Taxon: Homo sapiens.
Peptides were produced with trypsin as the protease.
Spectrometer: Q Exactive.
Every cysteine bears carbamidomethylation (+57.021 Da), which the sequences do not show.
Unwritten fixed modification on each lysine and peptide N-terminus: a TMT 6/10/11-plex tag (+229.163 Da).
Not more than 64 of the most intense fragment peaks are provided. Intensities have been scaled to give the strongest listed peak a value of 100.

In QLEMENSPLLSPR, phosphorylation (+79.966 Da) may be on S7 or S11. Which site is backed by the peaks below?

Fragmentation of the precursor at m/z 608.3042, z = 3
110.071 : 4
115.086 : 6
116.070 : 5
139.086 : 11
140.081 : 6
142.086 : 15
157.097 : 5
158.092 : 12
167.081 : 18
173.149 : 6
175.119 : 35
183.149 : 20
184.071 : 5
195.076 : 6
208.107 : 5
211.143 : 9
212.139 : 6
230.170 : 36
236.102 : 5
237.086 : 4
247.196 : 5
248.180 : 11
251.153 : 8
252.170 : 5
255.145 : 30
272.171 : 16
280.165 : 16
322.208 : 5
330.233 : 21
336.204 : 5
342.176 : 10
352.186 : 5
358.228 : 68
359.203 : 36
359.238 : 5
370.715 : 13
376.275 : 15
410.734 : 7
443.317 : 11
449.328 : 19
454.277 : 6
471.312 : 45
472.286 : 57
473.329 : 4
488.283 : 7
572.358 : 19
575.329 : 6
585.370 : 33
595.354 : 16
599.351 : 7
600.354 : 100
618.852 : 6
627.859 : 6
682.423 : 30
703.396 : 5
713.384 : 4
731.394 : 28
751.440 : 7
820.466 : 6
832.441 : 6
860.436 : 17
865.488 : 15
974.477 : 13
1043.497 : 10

The ions y3 at 359.203, y4 at 472.286 and y5 at 585.370 fit S7 and not S11. Site assignment: S7 (QLEMENS[Phospho]PLLSPR).

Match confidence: 0.99
Assignments: 158.092 [y1-NH3]; 175.119 [y1]; 183.149 [int. PL-CO]; 211.143 [int. PL]; 230.170 [intact tag]; 255.145 [y2-NH3]; 272.171 [y2]; 330.233 [a1]; 342.176 [y3-NH3]; 358.228 [b1]; 359.203 [y3]; 443.317 [a2]; 454.277 [y4-H2O]; 471.312 [b2]; 472.286 [y4]; 572.358 [a3]; 585.370 [y5]; 600.354 [b3]; 682.423 [y6]; 703.396 [a4]; 713.384 [b4-H2O]; 731.394 [b4]; 751.440 [y7-H3PO4]; 832.441 [a5]; 860.436 [b5]; 865.488 [y8-H3PO4]; 974.477 [b6]; 1043.497 [b7-H3PO4]